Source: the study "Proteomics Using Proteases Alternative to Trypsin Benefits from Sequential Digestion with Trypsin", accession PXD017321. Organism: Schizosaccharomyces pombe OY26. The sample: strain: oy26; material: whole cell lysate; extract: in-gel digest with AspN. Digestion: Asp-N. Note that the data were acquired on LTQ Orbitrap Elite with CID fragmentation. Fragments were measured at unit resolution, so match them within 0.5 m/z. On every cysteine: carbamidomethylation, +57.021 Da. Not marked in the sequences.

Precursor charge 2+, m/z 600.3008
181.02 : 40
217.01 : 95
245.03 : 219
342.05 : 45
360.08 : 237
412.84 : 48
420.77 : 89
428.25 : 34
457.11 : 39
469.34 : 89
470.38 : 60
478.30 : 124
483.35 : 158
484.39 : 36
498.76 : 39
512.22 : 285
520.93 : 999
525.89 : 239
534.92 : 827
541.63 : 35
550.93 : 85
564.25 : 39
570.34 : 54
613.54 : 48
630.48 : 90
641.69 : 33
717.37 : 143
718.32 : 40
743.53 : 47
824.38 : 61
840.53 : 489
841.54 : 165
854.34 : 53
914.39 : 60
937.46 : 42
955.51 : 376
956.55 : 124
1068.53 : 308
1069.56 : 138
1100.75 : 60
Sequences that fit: {"DEDPLFHTLL": 0.99}
Molecular formula: C55H82N12O18 | Calculated mass: 1198.5870 Da | Intensity explained: 68% | Species: Schizosaccharomyces pombe
Annotated peaks:
181.02 : 40 <unassigned>
217.01 : 95 <a2>
245.03 : 219 <b2>
342.05 : 45 <b3-H2O>
360.08 : 237 <b3>
412.84 : 48 <unassigned>
420.77 : 89 <y7 2+>
428.25 : 34 <unassigned>
457.11 : 39 <b4>
469.34 : 89 <y8-H2O 2+ or b8-H2O 2+>
470.38 : 60 <unassigned>
478.30 : 124 <y8 2+ or b8 2+>
483.35 : 158 <y4>
484.39 : 36 <y4 isotope>
498.76 : 39 <unassigned>
512.22 : 285 <unassigned>
520.93 : 999 <unassigned>
525.89 : 239 <b9-H2O 2+>
534.92 : 827 <b9 2+>
541.63 : 35 <unassigned>
550.93 : 85 <unassigned>
564.25 : 39 <unassigned>
570.34 : 54 <b5>
613.54 : 48 <unassigned>
630.48 : 90 <y5>
641.69 : 33 <unassigned>
717.37 : 143 <b6>
718.32 : 40 <b6 isotope>
743.53 : 47 <y6>
824.38 : 61 <unassigned>
840.53 : 489 <y7>
841.54 : 165 <y7 isotope>
854.34 : 53 <b7>
914.39 : 60 <unassigned>
937.46 : 42 <unassigned>
955.51 : 376 <y8>
956.55 : 124 <y8 isotope>
1068.53 : 308 <b9>
1069.56 : 138 <b9 isotope>
1100.75 : 60 <unassigned>